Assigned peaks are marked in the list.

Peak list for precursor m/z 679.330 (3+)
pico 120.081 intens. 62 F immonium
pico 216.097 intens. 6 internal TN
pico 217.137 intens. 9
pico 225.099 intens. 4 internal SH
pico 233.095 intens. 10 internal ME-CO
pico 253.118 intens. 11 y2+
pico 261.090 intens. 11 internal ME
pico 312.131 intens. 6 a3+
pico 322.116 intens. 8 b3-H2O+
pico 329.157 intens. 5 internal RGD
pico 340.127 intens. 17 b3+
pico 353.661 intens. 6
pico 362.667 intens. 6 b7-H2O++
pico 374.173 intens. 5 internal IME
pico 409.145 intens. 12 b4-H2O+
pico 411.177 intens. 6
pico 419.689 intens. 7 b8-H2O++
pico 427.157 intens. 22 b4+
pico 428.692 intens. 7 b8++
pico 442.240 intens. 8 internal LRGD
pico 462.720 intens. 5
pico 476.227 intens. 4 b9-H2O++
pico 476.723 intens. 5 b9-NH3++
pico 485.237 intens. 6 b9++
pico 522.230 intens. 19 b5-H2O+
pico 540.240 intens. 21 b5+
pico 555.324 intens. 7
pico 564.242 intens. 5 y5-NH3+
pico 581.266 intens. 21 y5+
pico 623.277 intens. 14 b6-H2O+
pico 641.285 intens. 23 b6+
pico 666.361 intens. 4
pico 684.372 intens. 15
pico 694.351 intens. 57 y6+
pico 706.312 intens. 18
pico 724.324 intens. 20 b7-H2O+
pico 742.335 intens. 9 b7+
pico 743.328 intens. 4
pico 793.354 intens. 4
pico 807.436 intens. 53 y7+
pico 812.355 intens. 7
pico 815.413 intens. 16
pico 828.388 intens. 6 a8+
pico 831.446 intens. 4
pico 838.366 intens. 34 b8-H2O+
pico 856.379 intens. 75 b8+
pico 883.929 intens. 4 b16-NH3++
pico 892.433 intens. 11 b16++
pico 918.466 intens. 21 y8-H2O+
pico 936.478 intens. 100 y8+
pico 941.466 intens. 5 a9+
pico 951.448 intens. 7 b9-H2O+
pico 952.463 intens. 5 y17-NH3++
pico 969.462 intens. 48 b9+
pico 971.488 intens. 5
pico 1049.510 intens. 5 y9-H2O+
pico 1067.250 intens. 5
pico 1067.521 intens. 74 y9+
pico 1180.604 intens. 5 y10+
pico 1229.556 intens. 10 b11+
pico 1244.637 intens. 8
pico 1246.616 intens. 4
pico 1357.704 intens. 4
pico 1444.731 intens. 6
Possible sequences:
1. DSHSLTTNIMEILRGDFS 99%
PTMs: none | Chemical formula: C86H138N24O31S | Monoisotopic mass: 2034.9681 Da | Matched intensity: 87% | Organism: Homo sapiens | Precursor neutral mass: 2034.968 Da | Specificity: one end was not made by the enzyme | Residues whose order the peaks leave open: D1-H3, R14-D16, F17-S18

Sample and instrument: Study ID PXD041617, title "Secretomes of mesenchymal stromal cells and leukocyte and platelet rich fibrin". Derived from Homo sapiens. Cleaved with trypsin. Fragment spectra were generated by HCD and measured on LTQ Orbitrap Elite.